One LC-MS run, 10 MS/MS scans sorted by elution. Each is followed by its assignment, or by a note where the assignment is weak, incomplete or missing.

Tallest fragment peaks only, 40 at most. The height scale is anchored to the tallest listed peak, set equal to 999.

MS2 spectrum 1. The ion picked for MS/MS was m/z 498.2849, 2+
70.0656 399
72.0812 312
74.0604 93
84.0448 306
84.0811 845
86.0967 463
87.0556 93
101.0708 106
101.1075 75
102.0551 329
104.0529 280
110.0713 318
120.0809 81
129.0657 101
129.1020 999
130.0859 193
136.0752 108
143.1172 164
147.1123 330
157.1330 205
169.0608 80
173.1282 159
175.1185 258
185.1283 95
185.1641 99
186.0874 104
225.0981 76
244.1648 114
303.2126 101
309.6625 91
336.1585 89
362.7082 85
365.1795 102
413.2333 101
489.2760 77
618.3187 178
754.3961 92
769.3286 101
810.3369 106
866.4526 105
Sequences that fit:
  KTIDDFKK as its M+1 isotope, toss-up
  ARGQPLEPK, long shot
The evidence is split between these peptides.
Peak identities (top candidate):
ion	m/z
imm(T)	74.0604
imm(K-NH3)	84.0811
imm(L/I)	86.0967
a1	101.1075
imm(F)	120.0809
y1-H2O	129.1020
y1-NH3	130.0859
y1	147.1123
p-NH3 2+	489.2760
y7	866.4526

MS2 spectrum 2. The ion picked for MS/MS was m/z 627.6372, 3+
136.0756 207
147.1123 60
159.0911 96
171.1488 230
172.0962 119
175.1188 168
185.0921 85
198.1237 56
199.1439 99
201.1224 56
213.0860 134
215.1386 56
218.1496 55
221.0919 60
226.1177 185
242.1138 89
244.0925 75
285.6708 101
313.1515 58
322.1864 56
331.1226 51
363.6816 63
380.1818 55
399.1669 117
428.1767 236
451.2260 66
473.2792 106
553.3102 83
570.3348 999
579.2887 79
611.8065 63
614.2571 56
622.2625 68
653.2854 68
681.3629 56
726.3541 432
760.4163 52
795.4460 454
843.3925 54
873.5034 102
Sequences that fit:
  ASTPDWPSQDPQPGLQR as its M+1 isotope, very likely
Peak identities:
ion	m/z
imm(W)	159.0911
y1	175.1188
internal PS	185.0921
internal PQ-CO	198.1237
internal PD	213.0860
internal PQ	226.1177
b3-H2O	242.1138
internal QD	244.0925
y5 2+	285.6708
internal PSQ	313.1515
internal SQD	331.1226
internal PDW	399.1669
internal PSQD	428.1767
y4	473.2792
y5-NH3	553.3102
y5	570.3348
y11 2+	611.8065
internal PSQDPQ	653.2854
y6-NH3	681.3629
y7	795.4460

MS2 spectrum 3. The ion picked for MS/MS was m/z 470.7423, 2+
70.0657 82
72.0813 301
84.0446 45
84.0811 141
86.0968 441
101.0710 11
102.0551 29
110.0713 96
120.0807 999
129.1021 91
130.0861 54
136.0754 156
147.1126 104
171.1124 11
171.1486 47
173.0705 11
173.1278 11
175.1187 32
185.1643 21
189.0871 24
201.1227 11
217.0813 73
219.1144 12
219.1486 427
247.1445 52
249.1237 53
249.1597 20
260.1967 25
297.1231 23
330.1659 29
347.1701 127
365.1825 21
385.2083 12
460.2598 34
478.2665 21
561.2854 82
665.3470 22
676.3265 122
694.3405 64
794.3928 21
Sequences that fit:
  FVSELW(diox)K, toss-up
Peak identities:
ion	m/z
imm(V)	72.0813
imm(E-H2O)	84.0446
imm(K-NH3)	84.0811
imm(L/I)	86.0968
imm(E)	102.0551
imm(F)	120.0807
y1-H2O	129.1021
y1-NH3	130.0861
y1	147.1126
internal SE-CO	189.0871
internal SE	217.0813
a2	219.1486
b2	247.1445
internal SEL	330.1659
y2-H2O	347.1701
y2	365.1825
y3	478.2665
y5-H2O	676.3265
y5	694.3405

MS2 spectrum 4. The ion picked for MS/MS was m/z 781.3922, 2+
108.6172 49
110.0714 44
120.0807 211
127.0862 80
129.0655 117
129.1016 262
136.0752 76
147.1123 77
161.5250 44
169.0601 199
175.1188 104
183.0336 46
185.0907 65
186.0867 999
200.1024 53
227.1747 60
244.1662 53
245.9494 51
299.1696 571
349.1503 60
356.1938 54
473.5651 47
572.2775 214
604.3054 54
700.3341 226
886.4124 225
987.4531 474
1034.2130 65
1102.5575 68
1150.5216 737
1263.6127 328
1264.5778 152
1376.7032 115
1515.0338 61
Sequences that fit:
  GQIIYTWQGAN(-nh3)ATR, likely
Peak identities:
ion	m/z
internal GA	129.0655
imm(Y)	136.0752
b2-NH3	169.0601
y1	175.1188
b2	186.0867
internal II	227.1747
b3	299.1696
y6	572.2775
y7	700.3341
y8	886.4124
y9	987.4531
y10	1150.5216
y11	1263.6127
y12	1376.7032

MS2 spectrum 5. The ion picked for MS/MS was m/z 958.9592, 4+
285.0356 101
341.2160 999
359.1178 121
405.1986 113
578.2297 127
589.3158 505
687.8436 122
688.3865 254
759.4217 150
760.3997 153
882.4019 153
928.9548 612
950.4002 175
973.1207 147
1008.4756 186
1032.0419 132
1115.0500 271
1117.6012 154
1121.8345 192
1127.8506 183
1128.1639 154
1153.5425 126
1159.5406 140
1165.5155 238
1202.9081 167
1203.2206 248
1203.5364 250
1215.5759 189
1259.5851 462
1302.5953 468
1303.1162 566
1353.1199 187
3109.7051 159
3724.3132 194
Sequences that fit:
  IINLDNESQTTSSSNN(deam)EKPEQEKEEDIAVLAEEK, likely
  IINLDNESQTTSSSN(deam)NEKPEQEKEEDIAVLAEEK, long shot
The peaks do not settle the modification site.
Peak identities (top candidate):
ion	m/z
b3	341.2160
internal DNE	359.1178
y3	405.1986
y5	589.3158
y6	688.3865
y7	759.4217
y16 2+	928.9548
y19 2+	1115.0500
y21 2+	1215.5759
y23 2+	1302.5953
y24 2+	1353.1199

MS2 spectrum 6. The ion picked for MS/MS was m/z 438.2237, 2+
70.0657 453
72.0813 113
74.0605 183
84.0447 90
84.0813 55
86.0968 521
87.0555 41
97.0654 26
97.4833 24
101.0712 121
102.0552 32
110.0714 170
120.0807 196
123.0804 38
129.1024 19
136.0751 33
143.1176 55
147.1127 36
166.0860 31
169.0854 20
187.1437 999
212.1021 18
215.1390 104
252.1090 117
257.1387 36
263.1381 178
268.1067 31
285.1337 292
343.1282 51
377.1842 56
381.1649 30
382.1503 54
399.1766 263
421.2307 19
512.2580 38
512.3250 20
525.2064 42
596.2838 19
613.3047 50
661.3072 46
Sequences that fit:
  TLFHNPF, toss-up
Peak identities:
ion	m/z
imm(P)	70.0657
a1	74.0605
imm(L/I)	86.0968
imm(N)	87.0555
imm(H)	110.0714
imm(F)	120.0807
y1	166.0860
a2	187.1437
internal NP	212.1021
b2	215.1390
internal HN	252.1090
internal FH-CO	257.1387
y2	263.1381
internal FH	285.1337
y3	377.1842
internal FHN	399.1766
internal LFHN	512.2580
b5-NH3	596.2838
b5	613.3047
y5	661.3072

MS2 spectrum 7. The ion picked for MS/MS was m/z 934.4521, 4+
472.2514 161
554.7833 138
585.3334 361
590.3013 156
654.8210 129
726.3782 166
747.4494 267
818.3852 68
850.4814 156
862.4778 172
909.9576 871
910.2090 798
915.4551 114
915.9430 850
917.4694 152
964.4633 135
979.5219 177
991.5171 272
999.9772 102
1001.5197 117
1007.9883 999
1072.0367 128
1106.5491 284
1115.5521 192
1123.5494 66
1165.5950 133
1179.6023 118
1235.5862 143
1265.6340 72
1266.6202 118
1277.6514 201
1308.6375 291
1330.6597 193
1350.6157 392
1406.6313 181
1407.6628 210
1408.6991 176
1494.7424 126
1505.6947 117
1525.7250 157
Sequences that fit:
  SVERLPS(ph)VEEAEVSKPSPPASKDEDEDFQAILR, very likely
Peak identities:
ion	m/z
b4	472.2514
b10-H3PO4 2+	554.7833
b5	585.3334
b11-H3PO4 2+	590.3013
b12-H3PO4 2+	654.8210
y6	747.4494
b8-H3PO4	850.4814
y7	862.4778
p-H3PO4 4+	909.9576
p-H3PO4 4+ M+1	910.2090
y16 2+	915.9430
b9-H3PO4	979.5219
y8	991.5171
y18 2+	1007.9883
y19 2+	1072.0367
y9	1106.5491
y20 2+	1115.5521
b11-H3PO4	1179.6023
y10	1235.5862
b12-H3PO4	1308.6375
y11	1350.6157
b12	1406.6313
b14-H3PO4	1494.7424
b13	1505.6947

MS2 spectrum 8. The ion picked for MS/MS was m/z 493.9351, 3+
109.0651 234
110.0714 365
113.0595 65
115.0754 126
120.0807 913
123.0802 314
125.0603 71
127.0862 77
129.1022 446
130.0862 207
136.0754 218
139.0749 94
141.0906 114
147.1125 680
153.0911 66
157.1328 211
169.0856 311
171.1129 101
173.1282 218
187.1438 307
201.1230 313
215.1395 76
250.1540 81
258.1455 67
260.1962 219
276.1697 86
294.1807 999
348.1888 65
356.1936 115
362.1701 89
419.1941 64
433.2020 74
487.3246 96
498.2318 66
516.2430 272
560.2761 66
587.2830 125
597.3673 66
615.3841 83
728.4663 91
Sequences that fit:
  PTYATAM(ox)LQNLLK, near certain
Peak identities:
ion	m/z
y1-H2O	129.1022
y1-NH3	130.0862
imm(Y)	136.0754
y1	147.1125
a2	171.1129
y3 2+	187.1438
y2	260.1962
internal LQN	356.1936
b3	362.1701
y4	487.3246
b5-H2O	516.2430
b6-H2O	587.2830
y5	615.3841
y6	728.4663

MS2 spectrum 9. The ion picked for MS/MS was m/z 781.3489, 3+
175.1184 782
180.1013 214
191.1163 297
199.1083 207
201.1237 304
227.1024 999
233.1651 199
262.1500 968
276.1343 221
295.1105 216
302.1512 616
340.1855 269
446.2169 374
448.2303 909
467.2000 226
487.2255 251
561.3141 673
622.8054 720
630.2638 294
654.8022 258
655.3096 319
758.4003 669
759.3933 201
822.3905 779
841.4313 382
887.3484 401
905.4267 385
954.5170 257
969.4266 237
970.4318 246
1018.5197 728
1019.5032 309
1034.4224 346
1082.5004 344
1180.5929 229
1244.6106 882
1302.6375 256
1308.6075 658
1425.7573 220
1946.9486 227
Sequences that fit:
  ATFM(ox)YEQFPELM(diox)NMLWSR, toss-up
  ATFM(ox)YEQFPELMNM(diox)LWSR, toss-up
The peaks do not settle the modification site.
Peak identities (top candidate):
ion	m/z
y1	175.1184
y2	262.1500
b3-H2O	302.1512
internal PEL	340.1855
y3	448.2303
b4	467.2000
y4	561.3141
b5	630.2638
y10 2+	654.8022
y10 2+ M+1	655.3096
b7	887.3484
y7	969.4266
b8-CH4SO	970.4318
b8	1034.4224
y8	1082.5004
y10	1308.6075

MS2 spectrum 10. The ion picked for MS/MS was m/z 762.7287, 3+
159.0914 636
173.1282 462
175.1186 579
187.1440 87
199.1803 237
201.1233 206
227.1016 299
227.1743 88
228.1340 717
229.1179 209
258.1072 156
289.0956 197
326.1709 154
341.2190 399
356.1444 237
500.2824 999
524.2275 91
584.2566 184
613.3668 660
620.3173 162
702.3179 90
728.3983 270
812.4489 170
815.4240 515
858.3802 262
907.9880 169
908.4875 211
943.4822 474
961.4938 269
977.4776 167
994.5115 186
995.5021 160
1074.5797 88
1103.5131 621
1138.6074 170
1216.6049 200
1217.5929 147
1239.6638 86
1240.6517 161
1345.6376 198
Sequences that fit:
  VQLLATWQELC(cam)QSDLPLDR as its M+1 isotope, near certain
Peak identities:
ion	m/z
imm(W)	159.0914
y1	175.1186
internal LL-CO	199.1803
internal DL-CO	201.1233
internal LL	227.1743
b2	228.1340
internal DL	229.1179
internal QE	258.1072
internal C(cam)Q	289.0956
internal DLP	326.1709
b3	341.2190
y4	500.2824
y5	613.3668
y6	728.3983
y7	815.4240
y8	943.4822
y9	1103.5131
y10	1216.6049
y11	1345.6376

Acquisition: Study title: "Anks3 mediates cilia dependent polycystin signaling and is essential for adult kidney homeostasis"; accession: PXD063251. Organism of origin: Mus musculus. The study asks how Anks3 mediates cilia-dependent polycystin signaling in the kidney. Anks3 was immunoprecipitated from primary kidney cell cultures of an inducible Pkd1 conditional mouse line, with (Pkd1 knockout) or without (wild type) in vitro doxycycline induction, three mice each. The Anks3 interactors and phosphorylation changes were compared by label-free proteomics. Anti-Anks3 immunoprecipitation with Protein G magnetic beads; SDS-PAGE, 75 kDa band excised, in-gel reduction, alkylation and trypsin digestion; nanoACQUITY C18 nanoLC, Orbitrap HCD MS/MS, label-free quantitation, triplicate injections. Recorded for this sample: strain: Pkd1 flox/flox; Pax8rtTA; TetOCre; material: primary kidney cell culture; extract: anti-Anks3 immunoprecipitate, 75 kDa gel band. The digest was prepared with trypsin. Measured on Q Exactive Plus.